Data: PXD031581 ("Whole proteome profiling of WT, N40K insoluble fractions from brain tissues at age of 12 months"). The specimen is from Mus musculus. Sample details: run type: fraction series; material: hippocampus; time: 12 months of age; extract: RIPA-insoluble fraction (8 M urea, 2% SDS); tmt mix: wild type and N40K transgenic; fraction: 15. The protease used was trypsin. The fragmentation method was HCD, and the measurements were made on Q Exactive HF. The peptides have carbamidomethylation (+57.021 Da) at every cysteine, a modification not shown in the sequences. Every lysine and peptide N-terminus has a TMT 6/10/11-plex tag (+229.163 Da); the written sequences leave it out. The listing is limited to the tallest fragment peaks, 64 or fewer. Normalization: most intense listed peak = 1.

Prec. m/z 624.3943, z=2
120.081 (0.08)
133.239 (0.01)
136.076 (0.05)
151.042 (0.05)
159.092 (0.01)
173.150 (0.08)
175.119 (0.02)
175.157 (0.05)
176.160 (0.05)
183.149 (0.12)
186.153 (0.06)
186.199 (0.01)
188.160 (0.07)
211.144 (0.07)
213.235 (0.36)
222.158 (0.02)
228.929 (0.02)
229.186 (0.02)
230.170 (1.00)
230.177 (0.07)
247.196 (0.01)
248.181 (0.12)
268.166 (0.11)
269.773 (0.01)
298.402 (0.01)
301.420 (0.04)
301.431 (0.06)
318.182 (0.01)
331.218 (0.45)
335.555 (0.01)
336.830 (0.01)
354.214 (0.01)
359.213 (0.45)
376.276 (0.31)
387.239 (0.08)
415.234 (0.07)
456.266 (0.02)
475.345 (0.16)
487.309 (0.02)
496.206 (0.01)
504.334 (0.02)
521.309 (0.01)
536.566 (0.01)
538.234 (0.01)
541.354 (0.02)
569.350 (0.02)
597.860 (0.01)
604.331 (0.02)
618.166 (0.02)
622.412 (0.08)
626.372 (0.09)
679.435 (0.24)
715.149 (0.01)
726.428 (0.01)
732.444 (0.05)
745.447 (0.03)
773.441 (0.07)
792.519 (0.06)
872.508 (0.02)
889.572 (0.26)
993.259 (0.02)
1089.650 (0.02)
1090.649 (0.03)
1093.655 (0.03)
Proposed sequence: EPLGFVK (0.99)
Formula: C54[13C]8H100N10[15N]2O14
Monoisotopic mass: 1246.7691 Da
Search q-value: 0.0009
Species: Mus musculus
Observed mass: 1246.774 Da
Annotated peaks: whole tag (230.170) | a1+ (331.218) | b1+ (359.213) | y1+ (376.276) | y6+ (889.572) | y4+ (679.435) | y2+ (475.345) | PL-CO internal (183.149) | PLG internal (268.166) | b4+ (626.372) | y3+ (622.412) | immonium F (120.081) | PLGF internal (415.234) | b5+ (773.441) | PL internal (211.144) | y5+ (792.519) | a5+ (745.447) | a3+ (541.354) | b3+ (569.350) | b2+ (456.266) | b6+ (872.508) | LGF internal (318.182)